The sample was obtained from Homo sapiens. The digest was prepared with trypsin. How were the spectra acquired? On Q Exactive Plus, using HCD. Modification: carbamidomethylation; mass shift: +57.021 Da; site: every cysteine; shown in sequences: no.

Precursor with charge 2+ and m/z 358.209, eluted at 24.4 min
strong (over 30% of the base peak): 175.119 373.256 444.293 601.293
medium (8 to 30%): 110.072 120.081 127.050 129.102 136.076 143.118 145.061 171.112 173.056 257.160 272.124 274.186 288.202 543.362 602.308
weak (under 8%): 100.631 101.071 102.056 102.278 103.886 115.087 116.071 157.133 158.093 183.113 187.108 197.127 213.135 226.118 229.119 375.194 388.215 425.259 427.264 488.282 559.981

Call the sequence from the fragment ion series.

The neutral mass is 714.403 Da for the 2+ precursor at m/z 358.209.

We read the y series from the C-terminus, starting from water plus a proton (19.018):
y1 175.119: +156.101 = R
y2 274.186: +99.067 = V
y3 373.256: +99.070 = V
y4 444.293: +71.037 = A
y5 543.362: +99.069 = V
How far from the last y ion to MH+? 172.05 = a gap that fits D + G (order open)

b series, N-terminal end first, starting from the mass of a proton (1.007):
b2 173.056: +172.049 = a gap that fits D + G (order open)
b3 272.124: +99.068 = V

Partial sequence: [172.049 Da]VAVVR.

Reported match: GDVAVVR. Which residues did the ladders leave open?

172.049 = GD (calculated 172.048)
Total: 714.402 Da calculated, 714.403 Da from the precursor.

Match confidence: secure, 99%
Peak labels: 143.118 is internal VA-CO | 145.061 is a2 | 158.093 is y1-NH3 | 171.112 is internal VA | 173.056 is b2 | 175.119 is y1 | 257.160 is y2-NH3 | 272.124 is b3 | 274.186 is y2 | 373.256 is y3 | 427.264 is y4-NH3 | 444.293 is y4 | 543.362 is y5